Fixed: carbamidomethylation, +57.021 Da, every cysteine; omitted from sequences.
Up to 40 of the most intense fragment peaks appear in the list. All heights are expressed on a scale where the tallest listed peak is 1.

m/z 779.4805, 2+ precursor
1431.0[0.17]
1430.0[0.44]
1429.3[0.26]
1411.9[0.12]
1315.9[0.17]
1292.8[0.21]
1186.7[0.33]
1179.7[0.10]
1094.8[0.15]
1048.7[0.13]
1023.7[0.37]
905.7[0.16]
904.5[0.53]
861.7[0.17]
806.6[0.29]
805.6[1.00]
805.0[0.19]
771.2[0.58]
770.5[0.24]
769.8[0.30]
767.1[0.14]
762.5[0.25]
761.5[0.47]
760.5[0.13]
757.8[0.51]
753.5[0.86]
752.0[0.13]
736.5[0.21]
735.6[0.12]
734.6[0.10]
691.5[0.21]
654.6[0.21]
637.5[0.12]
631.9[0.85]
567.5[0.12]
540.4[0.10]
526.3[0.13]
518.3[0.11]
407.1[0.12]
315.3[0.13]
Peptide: K(+6)NEYLVPVVMILK(+6), probability 80%
What each peak is:
y7+	805.6
b6+	753.5
y8+	904.5
y7+ isotope	806.6
precursor-H2O++	770.5
b5+	654.6
b6-NH3+	736.5
y6-NH3+	691.5
b11+	1292.8
y8+ isotope	905.7
b9+	1048.7
b5-NH3+	637.5
b10+	1179.7

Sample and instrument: The sample originates from Saccharomyces cerevisiae. Proteolytic enzyme: trypsin. Run on LTQ Orbitrap. Fragment tolerance: 0.5 m/z.